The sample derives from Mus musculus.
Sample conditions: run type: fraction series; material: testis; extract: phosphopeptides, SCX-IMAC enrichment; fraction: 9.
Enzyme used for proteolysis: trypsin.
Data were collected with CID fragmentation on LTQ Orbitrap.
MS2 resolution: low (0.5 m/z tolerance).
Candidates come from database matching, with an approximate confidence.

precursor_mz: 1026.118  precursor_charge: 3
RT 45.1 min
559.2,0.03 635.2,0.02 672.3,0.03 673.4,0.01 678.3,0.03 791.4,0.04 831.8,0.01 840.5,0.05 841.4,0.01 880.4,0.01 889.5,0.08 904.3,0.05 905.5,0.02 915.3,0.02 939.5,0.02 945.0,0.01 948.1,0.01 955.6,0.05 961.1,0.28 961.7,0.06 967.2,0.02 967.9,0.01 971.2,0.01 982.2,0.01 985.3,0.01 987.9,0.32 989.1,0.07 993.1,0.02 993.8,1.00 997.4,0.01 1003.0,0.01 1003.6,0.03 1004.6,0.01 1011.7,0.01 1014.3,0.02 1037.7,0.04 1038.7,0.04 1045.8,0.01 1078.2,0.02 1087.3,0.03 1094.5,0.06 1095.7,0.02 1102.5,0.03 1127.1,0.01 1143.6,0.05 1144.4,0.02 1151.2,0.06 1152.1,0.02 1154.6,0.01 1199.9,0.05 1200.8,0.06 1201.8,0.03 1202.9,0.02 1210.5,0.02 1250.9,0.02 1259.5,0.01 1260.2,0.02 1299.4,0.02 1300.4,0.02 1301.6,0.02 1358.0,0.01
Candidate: FSKDTVIIVS(ph)EPS(ph)EDEESHDLPSVTR - leaning, 70%; FSKDTVIIVS(ph)EPSEDEES(ph)HDLPSVTR - doubtful, 15%; FSKDTVIIVSEPS(ph)EDEES(ph)HDLPSVTR - doubtful, 10%
Interpreted peaks (first sequence):
* 559.2 = y5
* 672.3 = y6
* 673.4 = y6 isotope
* 678.3 = b6
* 791.4 = b7
* 840.5 = y15-H3PO4^2+
* 889.5 = y15^2+
* 993.8 = precursor-H3PO4^3+
* 1003.6 = b9
* 1004.6 = b9 isotope
* 1094.5 = y19-H3PO4^2+
* 1143.6 = y19^2+
* 1151.2 = y20-H3PO4^2+
* 1199.9 = y20^2+
* 1200.8 = y21-H3PO4^2+